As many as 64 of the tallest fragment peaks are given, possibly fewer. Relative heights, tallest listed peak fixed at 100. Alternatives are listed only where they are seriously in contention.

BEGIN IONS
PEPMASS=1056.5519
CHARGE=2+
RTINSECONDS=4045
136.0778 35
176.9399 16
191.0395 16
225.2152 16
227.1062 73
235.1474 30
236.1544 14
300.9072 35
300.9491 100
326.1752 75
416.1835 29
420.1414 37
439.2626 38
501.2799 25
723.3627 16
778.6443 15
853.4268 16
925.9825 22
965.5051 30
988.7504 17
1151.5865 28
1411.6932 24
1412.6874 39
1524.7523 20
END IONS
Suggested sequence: YVPEVLMESVLELNDAYK
Reliability: highly likely
Share of listed intensity explained: 8% | Bonds covered: 3 of 17 | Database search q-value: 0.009 | From protein: Tryptophan synthase beta chain (trpB, A0A1D2K6U1) | Location: 19-36 | Taxon: Brochothrix thermosphacta | Measured neutral mass: 2111.089 Da
Matched peaks: 723.3627 y6 | 1151.5865 y10 | 1524.7523 y13

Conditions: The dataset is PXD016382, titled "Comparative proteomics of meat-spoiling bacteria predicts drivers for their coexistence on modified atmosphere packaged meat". Sample details: material: bacterial cells; medium: meat simulation medium; time: exponential growth phase. Cleavage enzyme: trypsin. MS2 spectra: HCD, acquired on Q Exactive HF-X.